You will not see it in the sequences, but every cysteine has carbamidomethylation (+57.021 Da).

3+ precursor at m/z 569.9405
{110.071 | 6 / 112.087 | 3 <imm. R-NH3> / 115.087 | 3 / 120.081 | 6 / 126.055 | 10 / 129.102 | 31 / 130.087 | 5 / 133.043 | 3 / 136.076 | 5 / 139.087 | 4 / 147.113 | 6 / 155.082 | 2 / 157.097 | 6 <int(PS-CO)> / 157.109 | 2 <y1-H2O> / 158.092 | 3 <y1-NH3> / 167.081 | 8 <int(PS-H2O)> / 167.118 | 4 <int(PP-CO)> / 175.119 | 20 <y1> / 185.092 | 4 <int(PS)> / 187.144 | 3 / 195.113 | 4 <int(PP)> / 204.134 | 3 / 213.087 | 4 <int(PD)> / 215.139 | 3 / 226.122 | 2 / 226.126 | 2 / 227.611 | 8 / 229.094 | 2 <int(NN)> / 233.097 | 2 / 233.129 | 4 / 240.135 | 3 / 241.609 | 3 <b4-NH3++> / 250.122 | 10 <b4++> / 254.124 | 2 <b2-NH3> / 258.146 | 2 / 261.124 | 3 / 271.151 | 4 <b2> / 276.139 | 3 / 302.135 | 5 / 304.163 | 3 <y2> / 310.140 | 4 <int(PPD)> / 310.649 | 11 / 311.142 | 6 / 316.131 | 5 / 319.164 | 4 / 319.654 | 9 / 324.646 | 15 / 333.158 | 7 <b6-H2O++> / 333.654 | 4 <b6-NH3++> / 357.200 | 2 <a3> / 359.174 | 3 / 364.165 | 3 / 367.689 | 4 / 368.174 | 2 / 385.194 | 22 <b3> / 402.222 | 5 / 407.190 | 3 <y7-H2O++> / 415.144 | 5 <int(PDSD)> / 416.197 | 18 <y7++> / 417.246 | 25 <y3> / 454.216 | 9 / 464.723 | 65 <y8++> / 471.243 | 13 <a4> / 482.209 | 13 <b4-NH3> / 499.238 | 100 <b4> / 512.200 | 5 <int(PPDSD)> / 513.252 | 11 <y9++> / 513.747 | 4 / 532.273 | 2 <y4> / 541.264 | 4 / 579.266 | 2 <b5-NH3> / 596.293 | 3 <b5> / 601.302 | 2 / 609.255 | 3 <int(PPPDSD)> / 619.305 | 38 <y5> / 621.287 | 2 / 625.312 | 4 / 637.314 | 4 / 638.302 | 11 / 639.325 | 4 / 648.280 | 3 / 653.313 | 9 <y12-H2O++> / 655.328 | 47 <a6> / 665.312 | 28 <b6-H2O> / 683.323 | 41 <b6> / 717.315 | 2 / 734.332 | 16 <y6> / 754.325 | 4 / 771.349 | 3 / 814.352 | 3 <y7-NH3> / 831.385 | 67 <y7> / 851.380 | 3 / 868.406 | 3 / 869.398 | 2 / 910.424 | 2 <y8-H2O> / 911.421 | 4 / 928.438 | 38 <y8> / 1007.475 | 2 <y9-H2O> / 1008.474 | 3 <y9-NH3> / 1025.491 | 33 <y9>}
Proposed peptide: RNNNPSPPPDSDLER
Certainty: 99%
Also possible: none close
Mass error: +1.4 ppm; Matched intensity: 74%; Bond coverage: 13 of 14

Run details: The sample: run type: standard. Tandem mass spectra were obtained by HCD. The peptides are synthetic standards.